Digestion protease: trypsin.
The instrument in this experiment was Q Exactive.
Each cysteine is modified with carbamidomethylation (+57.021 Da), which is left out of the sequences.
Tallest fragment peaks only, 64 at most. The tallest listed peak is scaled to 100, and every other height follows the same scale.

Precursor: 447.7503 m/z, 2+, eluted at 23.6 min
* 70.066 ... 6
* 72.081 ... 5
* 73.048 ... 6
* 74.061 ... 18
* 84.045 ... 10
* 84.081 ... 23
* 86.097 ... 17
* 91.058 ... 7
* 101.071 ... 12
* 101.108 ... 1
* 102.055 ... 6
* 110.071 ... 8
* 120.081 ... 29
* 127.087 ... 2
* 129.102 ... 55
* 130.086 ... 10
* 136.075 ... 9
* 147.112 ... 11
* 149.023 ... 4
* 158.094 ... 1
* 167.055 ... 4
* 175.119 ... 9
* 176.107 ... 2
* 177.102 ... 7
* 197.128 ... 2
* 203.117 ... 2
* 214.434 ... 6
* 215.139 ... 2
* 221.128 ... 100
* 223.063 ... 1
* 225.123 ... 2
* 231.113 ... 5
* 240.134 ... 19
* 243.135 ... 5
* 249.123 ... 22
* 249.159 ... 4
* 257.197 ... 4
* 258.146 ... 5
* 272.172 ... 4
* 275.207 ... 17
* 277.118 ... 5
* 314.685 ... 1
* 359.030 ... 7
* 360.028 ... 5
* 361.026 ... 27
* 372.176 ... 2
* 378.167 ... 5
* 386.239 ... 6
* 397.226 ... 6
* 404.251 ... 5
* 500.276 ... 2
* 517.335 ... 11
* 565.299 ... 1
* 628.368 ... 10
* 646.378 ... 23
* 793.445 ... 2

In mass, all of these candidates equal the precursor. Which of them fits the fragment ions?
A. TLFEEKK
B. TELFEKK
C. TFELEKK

Answer C: TFELEKK. Ion matches (b and y): 6 for A, 5 for B and 9 for C.

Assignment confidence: near certain
Annotated peaks:
74.061,a1
84.045,immonium E-H2O
84.081,immonium K-NH3
86.097,immonium L/I
101.108,immonium K
102.055,immonium E
120.081,immonium F
129.102,y1-H2O
130.086,y1-NH3
147.112,y1
215.139,int EL-CO
221.128,a2
225.123,int EL-H2O
231.113,b2-H2O
240.134,int EK-H2O
243.135,int EL
249.123,b2
257.197,y2-H2O
258.146,int EK
275.207,y2
277.118,int FE
314.685,y5-H2O++
372.176,int ELE
378.167,b3
386.239,y3-H2O
397.226,y6++
404.251,y3
517.335,y4
628.368,y5-H2O
646.378,y5
793.445,y6